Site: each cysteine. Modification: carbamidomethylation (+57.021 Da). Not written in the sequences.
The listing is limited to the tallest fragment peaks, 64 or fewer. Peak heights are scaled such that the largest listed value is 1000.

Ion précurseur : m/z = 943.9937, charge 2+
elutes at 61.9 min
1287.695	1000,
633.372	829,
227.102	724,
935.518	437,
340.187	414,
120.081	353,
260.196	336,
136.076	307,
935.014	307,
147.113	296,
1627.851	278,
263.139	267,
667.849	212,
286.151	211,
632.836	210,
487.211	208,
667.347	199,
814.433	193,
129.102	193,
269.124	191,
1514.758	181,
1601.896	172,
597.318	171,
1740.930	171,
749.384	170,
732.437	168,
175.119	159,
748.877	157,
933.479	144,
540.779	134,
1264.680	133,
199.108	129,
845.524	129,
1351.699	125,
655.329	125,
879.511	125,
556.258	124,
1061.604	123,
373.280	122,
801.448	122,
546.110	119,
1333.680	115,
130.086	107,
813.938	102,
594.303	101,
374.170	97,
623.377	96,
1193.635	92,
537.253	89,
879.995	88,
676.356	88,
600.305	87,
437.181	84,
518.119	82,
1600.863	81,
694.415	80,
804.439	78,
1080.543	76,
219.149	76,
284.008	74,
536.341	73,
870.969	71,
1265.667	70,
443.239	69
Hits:
- [Acetyl]-AFPELPESELVPFLTR [90%]
Chemical formula: C89H135N19O26
Monoisotopic mass: 1885.9826 Da
Mass error: -5.1 ppm
Matched intensity: 36%
Bond coverage: 9 of 15
Protein: Arf-GAP with dual PH domain-containing protein 2 (ADAP2, Q9NPF8)
Organism: Homo sapiens
Residues the ladder does not order: A1-F2, P3-E4, P6-E7, S8-E9, F13-T15
Marked peaks: 120.081 is imm F | 175.119 is y1 | 340.187 is internal-PEL | 374.170 is internal-FPE | 487.211 is b4 | 556.258 is internal-PESEL | 600.305 is b5 | 633.372 is y5 | 655.329 is internal-PESELV | 732.437 is y6 | 813.938 is y14^2 | 814.433 is y14^2 M+1 | 845.524 is y7 | 1061.604 is y9 | 1287.695 is y11 | 1333.680 is b12-H2O | 1351.699 is b12

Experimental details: The sample under study is from Homo sapiens. Fragmentation method: HCD.